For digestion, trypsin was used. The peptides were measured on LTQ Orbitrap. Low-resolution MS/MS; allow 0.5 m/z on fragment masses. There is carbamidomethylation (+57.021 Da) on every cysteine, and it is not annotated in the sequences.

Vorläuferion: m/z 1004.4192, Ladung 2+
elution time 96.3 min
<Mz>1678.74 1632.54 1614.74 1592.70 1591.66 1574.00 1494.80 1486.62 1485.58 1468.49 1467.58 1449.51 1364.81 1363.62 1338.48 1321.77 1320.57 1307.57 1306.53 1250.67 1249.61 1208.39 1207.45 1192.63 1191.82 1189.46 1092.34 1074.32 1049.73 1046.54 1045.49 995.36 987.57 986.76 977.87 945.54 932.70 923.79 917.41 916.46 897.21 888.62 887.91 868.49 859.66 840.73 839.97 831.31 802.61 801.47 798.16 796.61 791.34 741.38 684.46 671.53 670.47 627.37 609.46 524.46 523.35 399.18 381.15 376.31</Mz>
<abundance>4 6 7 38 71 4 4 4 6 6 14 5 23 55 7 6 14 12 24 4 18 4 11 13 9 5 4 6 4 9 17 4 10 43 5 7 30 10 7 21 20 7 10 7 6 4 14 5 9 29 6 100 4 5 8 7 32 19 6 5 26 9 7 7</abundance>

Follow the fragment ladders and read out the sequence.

Given a precursor m/z of 1004.4192 and a charge of 2+, the neutral mass equals 2006.824 Da.

y series | from C-terminus | start H2O + H+ (19.018):
y 376.31: +357.29 = a gap, not read here
y 523.35: +147.04 = F
y 670.47: +147.12 = F
y 801.47: +131.00 = M
y 916.46: +114.99 = D
y 1045.49: +129.03 = E
y 1192.63: +147.14 = F
y 1249.61: +56.98 = G
y 1306.53: +56.92 = G
y 1363.62: +57.09 = G
y 1494.80: +131.18 = M
y 1591.66: +96.86 = P
y 1678.74: +87.08 = S
The whole peptide (MH+) lies 329.09 above the last y ion, matching a gap, not read here

For the b series, read from the N-terminus and start from a proton (1.007):
b 1092.34: +1091.33 = a gap, not read here
b 1207.45: +115.11 = D
b 1338.48: +131.03 = M
b 1485.58: +147.10 = F

The steps fix {329.09}SPMGGGFEDMFF{357.29}, where a mass stands for residues that they leave open.

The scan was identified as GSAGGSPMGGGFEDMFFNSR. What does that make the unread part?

- GSAGG: calculated 329.134, observed 329.09
- NSR: calculated 357.176, observed 357.29
Its calculated mass is 2006.825 Da, and the precursor gives 2006.824.

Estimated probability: 0.99
Ion assignments: 376.31 [y3]; 523.35 [y4]; 670.47 [y5]; 801.47 [y6]; 916.46 [y7]; 1045.49 [y8]; 1192.63 [y9]; 1249.61 [y10]; 1306.53 [y11]; 1363.62 [y12]; 1494.80 [y13]; 1591.66 [y14]; 796.61 [y14²⁺]; 1678.74 [y15]; 839.97 [y15²⁺]; 868.49 [y16²⁺]; 897.21 [y17²⁺]; 932.70 [y18²⁺]; 1092.34 [b13]; 1207.45 [b14]; 1338.48 [b15]; 1485.58 [b16]; 887.91 [y17-H2O²⁺]; 399.18 [b6-H2O]; 627.37 [b8-H2O]; 684.46 [b9-H2O]; 741.38 [b10-H2O]; 945.54 [b12-H2O]; 1189.46 [b14-H2O]; 1320.57 [b15-H2O]; 1467.58 [b16-H2O]; 1614.74 [b17-H2O]; 524.46 [y4 isotope]; 671.53 [y5 isotope]; 802.61 [y6 isotope]; 917.41 [y7 isotope]; 1046.54 [y8 isotope]; 1208.39 [b14 isotope]; 1250.67 [y10 isotope]; 1307.57 [y11 isotope]; 1321.77 [b15-H2O isotope]; 1364.81 [y12 isotope]; 1468.49 [b16-H2O isotope]; 1486.62 [b16 isotope]; 1592.70 [y14 isotope]